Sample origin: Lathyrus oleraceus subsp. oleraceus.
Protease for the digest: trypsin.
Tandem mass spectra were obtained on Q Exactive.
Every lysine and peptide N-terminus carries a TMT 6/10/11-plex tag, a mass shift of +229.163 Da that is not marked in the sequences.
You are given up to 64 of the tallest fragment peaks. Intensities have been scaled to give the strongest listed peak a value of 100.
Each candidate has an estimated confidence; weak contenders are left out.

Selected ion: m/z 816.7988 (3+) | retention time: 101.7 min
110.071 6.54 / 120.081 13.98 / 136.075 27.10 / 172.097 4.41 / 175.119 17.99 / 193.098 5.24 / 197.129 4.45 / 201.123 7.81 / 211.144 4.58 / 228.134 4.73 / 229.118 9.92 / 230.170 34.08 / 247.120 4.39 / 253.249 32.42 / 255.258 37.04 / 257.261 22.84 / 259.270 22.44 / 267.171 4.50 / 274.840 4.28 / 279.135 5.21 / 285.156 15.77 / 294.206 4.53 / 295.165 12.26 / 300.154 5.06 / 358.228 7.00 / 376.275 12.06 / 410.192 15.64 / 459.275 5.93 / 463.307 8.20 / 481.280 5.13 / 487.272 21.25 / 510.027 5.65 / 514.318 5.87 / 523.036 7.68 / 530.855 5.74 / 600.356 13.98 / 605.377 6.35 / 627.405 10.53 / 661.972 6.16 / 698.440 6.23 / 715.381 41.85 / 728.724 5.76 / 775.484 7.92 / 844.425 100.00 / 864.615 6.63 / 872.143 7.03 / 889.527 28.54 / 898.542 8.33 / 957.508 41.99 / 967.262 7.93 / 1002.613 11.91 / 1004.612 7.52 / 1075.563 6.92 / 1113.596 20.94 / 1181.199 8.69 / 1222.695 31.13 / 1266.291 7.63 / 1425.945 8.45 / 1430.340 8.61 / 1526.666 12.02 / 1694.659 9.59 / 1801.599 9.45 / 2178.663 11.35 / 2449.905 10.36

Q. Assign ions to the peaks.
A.
844.425: b5
957.508: b6
715.381: b4
230.170: cleaved tag
1222.695: y11
889.527: y8
136.075: Imm-Y
487.272: b2
1113.596: b8
175.119: y1
285.156: int LNG
120.081: Imm-F
600.356: b3
1002.613: y9
229.118: int ID
775.484: y7
201.123: int ID-CO
358.228: b1
605.377: y5
459.275: a2
228.134: int LN

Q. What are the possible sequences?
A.
  QEIDEIVGIGYLNGLFVLAR	0.99